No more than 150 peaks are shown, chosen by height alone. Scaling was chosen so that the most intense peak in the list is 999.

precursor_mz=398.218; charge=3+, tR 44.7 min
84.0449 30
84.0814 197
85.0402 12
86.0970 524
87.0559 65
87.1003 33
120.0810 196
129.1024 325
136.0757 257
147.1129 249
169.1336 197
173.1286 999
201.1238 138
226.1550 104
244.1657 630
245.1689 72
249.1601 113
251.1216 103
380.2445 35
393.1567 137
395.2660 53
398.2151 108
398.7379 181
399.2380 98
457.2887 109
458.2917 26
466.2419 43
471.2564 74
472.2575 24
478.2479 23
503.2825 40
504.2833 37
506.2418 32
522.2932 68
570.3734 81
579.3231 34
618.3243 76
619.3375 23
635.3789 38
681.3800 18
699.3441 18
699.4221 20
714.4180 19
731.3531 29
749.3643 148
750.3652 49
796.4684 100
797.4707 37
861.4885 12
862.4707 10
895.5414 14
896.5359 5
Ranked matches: {"SIMFNLKDPK": "50%", "SLMFNLKDPK": "50%"}
The I/L forms fit the peaks equally well.
Observed mass: 1191.632 Da
Explained peaks for the first candidate:
| m/z | ion |
|---|---|
| 84.0814 | Imm-K-17 |
| 86.0970 | Imm-L/I |
| 87.0559 | Imm-N |
| 87.1003 | Imm-L/I iso1 |
| 120.0810 | Imm-F |
| 129.1024 | y1-18 |
| 147.1129 | y1 |
| 173.1286 | a2 |
| 201.1238 | b2 |
| 226.1550 | y2-18 |
| 244.1657 | y2 |
| 245.1689 | y2 iso1 |
| 393.1567 | MFN internal |
| 466.2419 | b8-18^2 |
| 471.2564 | NLKD internal |
| 472.2575 | NLKD internal iso1 |
| 506.2418 | IMFN internal |
| 714.4180 | y6 |
| 861.4885 | y7 |

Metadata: Origin (species): Mus musculus. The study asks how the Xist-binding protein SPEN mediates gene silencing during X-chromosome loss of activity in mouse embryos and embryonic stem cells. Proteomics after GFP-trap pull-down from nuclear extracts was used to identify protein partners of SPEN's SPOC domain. Recorded for this sample: material: nuclear extract; extract: GFP-trap immunoprecipitate. Enzyme used for proteolysis: trypsin. Peptides were fragmented with HCD and the spectra were recorded on Q Exactive HF-X.